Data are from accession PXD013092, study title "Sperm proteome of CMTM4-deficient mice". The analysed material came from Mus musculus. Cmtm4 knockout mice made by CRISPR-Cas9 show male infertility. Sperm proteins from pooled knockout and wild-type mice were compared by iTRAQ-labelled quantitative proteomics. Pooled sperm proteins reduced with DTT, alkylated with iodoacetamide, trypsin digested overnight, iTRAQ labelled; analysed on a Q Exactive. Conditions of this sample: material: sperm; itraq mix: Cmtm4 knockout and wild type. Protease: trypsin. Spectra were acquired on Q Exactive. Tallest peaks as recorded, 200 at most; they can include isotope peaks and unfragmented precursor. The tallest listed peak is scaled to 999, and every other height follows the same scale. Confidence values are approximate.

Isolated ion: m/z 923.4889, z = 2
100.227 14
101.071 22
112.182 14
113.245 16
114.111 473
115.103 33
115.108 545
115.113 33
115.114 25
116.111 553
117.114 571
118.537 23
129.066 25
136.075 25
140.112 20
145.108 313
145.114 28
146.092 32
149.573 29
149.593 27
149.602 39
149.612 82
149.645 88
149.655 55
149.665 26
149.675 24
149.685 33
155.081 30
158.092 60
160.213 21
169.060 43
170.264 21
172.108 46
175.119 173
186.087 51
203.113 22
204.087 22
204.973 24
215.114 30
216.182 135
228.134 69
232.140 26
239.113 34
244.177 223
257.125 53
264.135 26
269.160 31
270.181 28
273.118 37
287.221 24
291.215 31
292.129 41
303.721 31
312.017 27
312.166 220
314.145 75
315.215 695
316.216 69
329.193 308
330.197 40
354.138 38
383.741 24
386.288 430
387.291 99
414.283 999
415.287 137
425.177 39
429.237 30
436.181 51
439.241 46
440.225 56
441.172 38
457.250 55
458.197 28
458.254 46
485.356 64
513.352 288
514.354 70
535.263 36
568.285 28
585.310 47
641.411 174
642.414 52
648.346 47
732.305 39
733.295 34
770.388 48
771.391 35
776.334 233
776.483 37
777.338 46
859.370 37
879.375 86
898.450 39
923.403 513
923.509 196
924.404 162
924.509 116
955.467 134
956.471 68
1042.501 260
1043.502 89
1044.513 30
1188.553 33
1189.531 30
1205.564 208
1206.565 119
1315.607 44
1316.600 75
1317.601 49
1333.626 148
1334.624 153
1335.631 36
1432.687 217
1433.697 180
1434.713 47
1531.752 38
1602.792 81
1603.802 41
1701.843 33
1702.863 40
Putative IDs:
#1 [iTRAQ4plex]-VAVVQYSGQGQQQPGR (99%)
Modifications: an iTRAQ 4-plex tag on the N-terminus | Elemental formula: C76[13C]3H128N25[15N]O25 | Calculated monoisotopic mass: 1844.9615 Da | Precursor mass error: +0.9 ppm | Explained intensity: 77% | Bond coverage: 14 of 15 | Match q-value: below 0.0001 | Neutral mass: 1844.963 Da | Stretches of unproven order: G10-Q11
Peaks accounted for:
- 414.28: b3
- 315.22: b2
- 117.11: reporter
- 116.11: reporter
- 115.11: reporter
- 114.11: reporter
- 386.29: a3
- 145.11: whole tag
- 329.19: y3
- 513.35: b4
- 1042.50: y10
- 244.18: b1
- 312.17: y3-NH3
- 1432.69: y13
- 1205.56: y11
- 1433.70: y13 iso1
- 641.41: b5
- 175.12: y1
- 1334.62: y12 iso1
- 1333.63: y12
- 415.29: b3 iso1
- 216.18: a1
- 955.47: y9
- 1206.57: y11 iso1
- 387.29: a3 iso1
- 1043.50: y10 iso1
- 1602.79: y15
- 314.15: internal-QGQ
- 1316.60: y12-NH3
- 514.35: b4 iso1
- 228.13: internal-VQ
- 316.22: b2 iso1
- 956.47: y9 iso1
- 485.36: a4
- 158.09: y1-NH3
- 440.23: y4-NH3
- 457.25: y4
- 257.13: internal-QQ
- 642.41: b5 iso1
- 186.09: internal-GQ
- 436.18: internal-QYSG
- 1317.60: y12-NH3 iso1
- 770.39: y7
- 585.31: y5
- 439.24: y4-H2O
- 1315.61: y12-H2O
- 1603.80: y15 iso1
- 292.13: internal-QY
- 330.20: y3 iso1
- 898.45: y8
- 1531.75: y14
- 273.12: internal-SGQ
- 1335.63: y12 iso2
- 771.39: y7 iso1
- 115.10: reporter
- 115.11: reporter
- 1044.51: y10 iso2
- 215.11: y2-NH3
- 155.08: internal-PG
- 270.18: internal-AVV
- 568.29: y5-NH3
- 232.14: y2
- 264.14: internal-QY-CO
- 115.11: reporter
- 136.08: Y immonium
- 287.22: a2
- 101.07: Q immonium